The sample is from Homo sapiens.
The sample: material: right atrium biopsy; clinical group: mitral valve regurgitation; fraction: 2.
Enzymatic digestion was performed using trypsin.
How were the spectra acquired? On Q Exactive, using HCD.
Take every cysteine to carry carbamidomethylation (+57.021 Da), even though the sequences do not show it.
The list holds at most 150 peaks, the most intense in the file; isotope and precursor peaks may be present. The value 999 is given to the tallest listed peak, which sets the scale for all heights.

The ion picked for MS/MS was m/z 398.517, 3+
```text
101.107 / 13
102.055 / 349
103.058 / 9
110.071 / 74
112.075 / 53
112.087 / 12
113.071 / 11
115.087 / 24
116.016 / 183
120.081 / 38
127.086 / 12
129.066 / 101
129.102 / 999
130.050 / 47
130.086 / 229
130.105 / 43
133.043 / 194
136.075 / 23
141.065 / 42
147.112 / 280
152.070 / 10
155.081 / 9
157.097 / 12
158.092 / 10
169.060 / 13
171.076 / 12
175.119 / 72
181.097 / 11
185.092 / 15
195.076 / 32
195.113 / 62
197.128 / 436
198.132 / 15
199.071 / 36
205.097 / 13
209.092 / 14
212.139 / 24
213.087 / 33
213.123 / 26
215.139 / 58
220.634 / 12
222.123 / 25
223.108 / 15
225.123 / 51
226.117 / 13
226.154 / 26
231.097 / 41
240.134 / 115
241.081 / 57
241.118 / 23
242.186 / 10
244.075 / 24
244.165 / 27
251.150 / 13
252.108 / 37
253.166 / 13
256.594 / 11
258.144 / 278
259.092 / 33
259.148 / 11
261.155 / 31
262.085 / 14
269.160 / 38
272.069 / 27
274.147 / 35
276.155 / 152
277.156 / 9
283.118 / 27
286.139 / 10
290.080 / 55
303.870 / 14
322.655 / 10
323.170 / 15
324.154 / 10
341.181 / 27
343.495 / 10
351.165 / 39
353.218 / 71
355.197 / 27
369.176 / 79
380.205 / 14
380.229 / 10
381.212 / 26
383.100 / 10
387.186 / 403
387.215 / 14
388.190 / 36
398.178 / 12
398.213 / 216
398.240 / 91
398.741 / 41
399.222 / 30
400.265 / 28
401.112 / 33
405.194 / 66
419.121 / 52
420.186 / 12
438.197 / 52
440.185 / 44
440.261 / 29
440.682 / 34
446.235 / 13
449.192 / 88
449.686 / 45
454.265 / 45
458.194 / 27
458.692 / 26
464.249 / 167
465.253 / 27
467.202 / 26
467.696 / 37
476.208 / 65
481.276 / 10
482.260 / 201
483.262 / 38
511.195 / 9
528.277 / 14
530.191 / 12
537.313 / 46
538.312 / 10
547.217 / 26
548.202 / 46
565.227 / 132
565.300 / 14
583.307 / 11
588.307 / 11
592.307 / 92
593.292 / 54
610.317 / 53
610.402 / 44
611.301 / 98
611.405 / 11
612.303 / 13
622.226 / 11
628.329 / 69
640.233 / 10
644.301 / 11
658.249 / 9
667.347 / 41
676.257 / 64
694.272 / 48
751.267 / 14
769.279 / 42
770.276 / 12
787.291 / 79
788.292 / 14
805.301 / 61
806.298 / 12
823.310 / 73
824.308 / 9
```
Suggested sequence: ELKEECEEK (firm)
Mods: only the fixed ones
Theoretical neutral mass: 1192.5282 Da
Intensity explained: 51%
Backbone bonds with an ion: 7 of 8
Species: Homo sapiens
Observed mass: 1192.529 Da
Residues the ladder does not order: E1-L2
Peak assignments:
| m/z | ion |
|---|---|
| 101.107 | immonium K |
| 102.055 | a1 |
| 103.058 | a1 isotope |
| 129.102 | y1-H2O |
| 130.086 | y1-NH3 |
| 130.105 | y1-H2O isotope |
| 133.043 | immonium C(cam) |
| 147.112 | y1 |
| 215.139 | a2 |
| 225.123 | b2-H2O |
| 258.144 | y2-H2O |
| 259.148 | y2-H2O isotope |
| 276.155 | y2 |
| 277.156 | y2 isotope |
| 283.118 | y4^2+ |
| 353.218 | b3-H2O |
| 387.186 | y3-H2O |
| 388.190 | y3-H2O isotope |
| 401.112 | internal-EEC-H2O |
| 405.194 | y3 |
| 419.121 | internal-EEC |
| 467.202 | y7-H2O^2+ |
| 467.696 | y7-NH3^2+ |
| 476.208 | y7^2+ |
| 482.260 | b4-H2O |
| 483.262 | b4-H2O isotope |
| 547.217 | y4-H2O |
| 548.202 | y4-NH3 |
| 565.227 | y4 |
| 611.301 | b5-H2O |
| 612.303 | b5-H2O isotope |
| 676.257 | y5-H2O |
| 694.272 | y5 |
| 805.301 | y6-H2O |
| 806.298 | y6-H2O isotope |
| 823.310 | y6 |
| 824.308 | y6 isotope |